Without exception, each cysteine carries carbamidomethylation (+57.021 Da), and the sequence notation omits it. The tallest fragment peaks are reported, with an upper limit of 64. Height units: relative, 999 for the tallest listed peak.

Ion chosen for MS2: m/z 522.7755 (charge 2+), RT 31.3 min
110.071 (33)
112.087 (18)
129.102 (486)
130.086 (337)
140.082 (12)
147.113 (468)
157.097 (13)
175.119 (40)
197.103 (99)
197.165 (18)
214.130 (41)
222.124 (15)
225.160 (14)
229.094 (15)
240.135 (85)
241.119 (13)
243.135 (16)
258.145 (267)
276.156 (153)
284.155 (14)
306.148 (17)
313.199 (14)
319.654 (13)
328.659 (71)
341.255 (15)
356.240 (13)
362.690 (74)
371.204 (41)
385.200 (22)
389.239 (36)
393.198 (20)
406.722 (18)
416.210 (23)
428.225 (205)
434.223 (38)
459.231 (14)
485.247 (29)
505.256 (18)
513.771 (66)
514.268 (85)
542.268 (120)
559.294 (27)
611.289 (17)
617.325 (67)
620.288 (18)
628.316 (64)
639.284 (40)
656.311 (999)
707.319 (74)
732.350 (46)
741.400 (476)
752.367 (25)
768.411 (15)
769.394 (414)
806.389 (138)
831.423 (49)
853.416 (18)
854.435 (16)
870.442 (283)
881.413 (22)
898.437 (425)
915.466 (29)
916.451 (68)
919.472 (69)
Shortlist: {"GRVDGGNLEK": "99%"}
Formula: C42H73N15O16; Theoretical neutral mass: 1043.5360 Da; Precursor error: +0.5 ppm; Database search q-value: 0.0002; Precursor neutral mass: 1043.536 Da; Specificity: one end was not made by the enzyme
Marked peaks:
b7	656.311
y1-H2O	129.102
a8	741.400
y1	147.113
b9	898.437
b8	769.394
y1-NH3	130.086
a9	870.442
y2-H2O	258.145
b4	428.225
y2	276.156
b6	542.268
b2-NH3	197.103
p-H2O 2+ M+1	514.268
b7 2+	328.659
y6	617.325
p-H2O 2+	513.771
a7	628.316
y8	831.423
y7	732.350
b2	214.130
internal RVD	371.204
b7-NH3	639.284
y3	389.239
b5	485.247
b8-NH3	752.367
y8 2+	416.210
b9-NH3	881.413
b8 2+	385.200
imm. R-NH3	112.087
internal LE	243.135
internal GGN	229.094
b3	313.199
b7-H2O 2+	319.654

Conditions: Digestion enzyme: trypsin. Note that the data were acquired on Orbitrap Exploris 480 with HCD fragmentation.